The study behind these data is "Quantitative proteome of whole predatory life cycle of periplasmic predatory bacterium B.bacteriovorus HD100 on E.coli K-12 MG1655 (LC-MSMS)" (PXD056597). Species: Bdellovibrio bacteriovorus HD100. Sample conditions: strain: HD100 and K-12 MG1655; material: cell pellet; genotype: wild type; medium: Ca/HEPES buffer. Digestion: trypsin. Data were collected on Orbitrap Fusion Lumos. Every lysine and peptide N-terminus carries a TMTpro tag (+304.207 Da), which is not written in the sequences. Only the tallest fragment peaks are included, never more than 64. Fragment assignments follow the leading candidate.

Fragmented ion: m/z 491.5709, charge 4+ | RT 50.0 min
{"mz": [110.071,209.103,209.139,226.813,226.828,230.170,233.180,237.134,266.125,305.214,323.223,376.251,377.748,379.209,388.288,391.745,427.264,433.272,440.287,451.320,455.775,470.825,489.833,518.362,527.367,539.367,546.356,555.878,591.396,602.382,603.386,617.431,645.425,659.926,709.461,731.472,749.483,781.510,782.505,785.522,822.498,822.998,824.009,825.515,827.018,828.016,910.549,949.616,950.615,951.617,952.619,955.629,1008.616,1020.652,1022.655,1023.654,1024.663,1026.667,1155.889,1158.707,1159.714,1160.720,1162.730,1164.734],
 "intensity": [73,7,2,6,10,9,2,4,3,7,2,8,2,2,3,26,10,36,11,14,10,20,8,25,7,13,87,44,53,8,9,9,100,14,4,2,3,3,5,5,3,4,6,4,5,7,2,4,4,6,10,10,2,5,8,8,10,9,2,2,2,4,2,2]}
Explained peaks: y1 +K = 451.320 | y3^2 +GK = 470.825 | y4^2 +I = 527.367 | y5^2 +G = 555.878 | y6^2 +A = 591.396 | y7^2 +H = 659.926 | y7^3 = 440.287 | y8^2 +V = 709.461 | b1 +A = 376.251 | b2 +G = 433.272 | b3 +I = 546.356 | b4 +V = 645.425 | b5^2 +H = 391.745 | b6^2 +A = 427.264 | b7 +G = 910.549 | b7^2 = 455.775 | a3 = 518.362 | a4 = 617.431 | internal-HA = 209.103 | internal-VH-CO = 209.139 | internal-VH = 237.134 | internal-HAG = 266.125 | internal-HAGI = 379.209 | immonium H = 110.071 | tag ion = 305.214
Interpretation: AGIVHAGIGKK, 99%
Molecular formula: C71[13C]21H158N18[15N]6O21 | Calculated mass: 1962.2560 Da | Precursor mass error: -0.8 ppm | Explained intensity: 73% | Backbone bonds with an ion: 9 of 10 | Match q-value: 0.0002 | Protein: Large ribosomal subunit protein uL1 (rplA, Q6MJ04) | Organism: Bdellovibrio bacteriovorus | Measured neutral mass: 1962.254 Da